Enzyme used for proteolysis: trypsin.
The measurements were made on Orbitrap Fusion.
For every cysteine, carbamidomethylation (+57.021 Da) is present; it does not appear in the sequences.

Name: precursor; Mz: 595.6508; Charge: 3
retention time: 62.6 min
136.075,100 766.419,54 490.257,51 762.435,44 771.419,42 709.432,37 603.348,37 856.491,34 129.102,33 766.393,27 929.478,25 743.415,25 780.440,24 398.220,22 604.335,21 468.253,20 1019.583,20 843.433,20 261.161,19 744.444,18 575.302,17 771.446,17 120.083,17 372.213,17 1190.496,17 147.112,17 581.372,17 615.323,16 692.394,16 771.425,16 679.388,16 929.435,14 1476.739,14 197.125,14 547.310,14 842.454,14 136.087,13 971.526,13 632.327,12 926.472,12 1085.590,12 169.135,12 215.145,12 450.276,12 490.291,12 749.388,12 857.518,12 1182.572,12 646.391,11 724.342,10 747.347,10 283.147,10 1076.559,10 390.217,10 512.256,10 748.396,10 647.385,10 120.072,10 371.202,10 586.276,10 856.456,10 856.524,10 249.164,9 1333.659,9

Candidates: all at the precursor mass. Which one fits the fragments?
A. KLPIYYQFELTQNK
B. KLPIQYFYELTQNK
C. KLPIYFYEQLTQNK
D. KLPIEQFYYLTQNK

Choice D, KLPIEQFYYLTQNK. Count the b and y ions that match: 4 for A, 4 for B, 5 for C and 10 for D.

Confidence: 0.99
Fragment annotation: 120.08 = immonium F; 129.10 = y1-H2O; 136.08 = immonium Y; 147.11 = y1; 261.16 = y2; 468.25 = internal-PIEQ; 490.26 = y4; 581.37 = b5; 603.35 = y5; 615.32 = internal-PIEQF; 692.39 = b6-NH3; 709.43 = b6; 748.40 = y6-H2O; 749.39 = y6-NH3; 766.42 = y6; 856.49 = b7; 929.48 = y7; 1019.58 = b8; 1076.56 = y8; 1333.66 = y10